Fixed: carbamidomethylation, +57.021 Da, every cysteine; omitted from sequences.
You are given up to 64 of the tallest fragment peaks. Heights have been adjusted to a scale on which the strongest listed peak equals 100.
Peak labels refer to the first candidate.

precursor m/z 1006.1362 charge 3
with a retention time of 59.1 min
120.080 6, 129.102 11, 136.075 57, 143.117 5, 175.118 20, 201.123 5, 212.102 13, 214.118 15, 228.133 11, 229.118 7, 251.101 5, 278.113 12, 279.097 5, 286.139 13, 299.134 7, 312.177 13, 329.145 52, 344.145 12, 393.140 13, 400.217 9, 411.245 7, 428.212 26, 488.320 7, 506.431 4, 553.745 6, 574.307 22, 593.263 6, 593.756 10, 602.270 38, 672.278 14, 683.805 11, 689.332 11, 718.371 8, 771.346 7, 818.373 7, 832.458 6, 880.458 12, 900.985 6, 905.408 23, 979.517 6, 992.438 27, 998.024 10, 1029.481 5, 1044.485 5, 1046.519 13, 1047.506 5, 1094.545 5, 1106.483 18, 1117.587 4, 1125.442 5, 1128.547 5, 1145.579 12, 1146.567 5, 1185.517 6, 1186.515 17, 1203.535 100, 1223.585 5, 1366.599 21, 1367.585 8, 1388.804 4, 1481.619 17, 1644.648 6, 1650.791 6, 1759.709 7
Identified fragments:
mz,ion
175.118,y1
312.177,y2
411.245,y3
574.307,y4
689.332,y5
818.373,y6
905.408,y7
992.438,y8
1106.483,y9
553.745,y9++
1203.535,y10
602.270,y10++
1366.599,y11
683.805,y11++
1481.619,y12
214.118,b2
329.145,b3
428.212,b4
672.278,b6
771.346,b7
1046.519,b9
1145.579,b10
1650.791,b14
1185.517,y10-H2O
1186.515,y10-NH3
593.263,y10-H2O++
593.756,y10-NH3++
1029.481,b9-NH3
1128.547,b10-NH3
400.217,a4
1117.587,a10
201.123,int(LD-CO)
212.102,int(PN)
228.133,int(IN)
229.118,int(LD)
251.101,int(YD-CO)
278.113,int(NY)
279.097,int(YD)
299.134,int(PNS)
344.145,int(DVE)
393.140,int(NYD)
488.320,int(KFVI)
120.080,immonium F
136.075,immonium Y
Interpretation: [+43.0058]-GLDVEDVKFVINYDYPNSSEDYVHR, secure
Formula: C134H194N34O46 | Matched intensity: 84% | Backbone bonds with an ion: 19 of 24 | Protein match: Probable ATP-dependent RNA helicase DDX17 (DDX17, Q92841) | Organism: Homo sapiens | Precursor neutral mass: 3015.387 Da | Stretches of unproven order: G1-L2, E5-D6, K8-F9, I11-Y13

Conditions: The biological source of the sample is Homo sapiens. Proteins were digested with trypsin. Fragmentation type: HCD.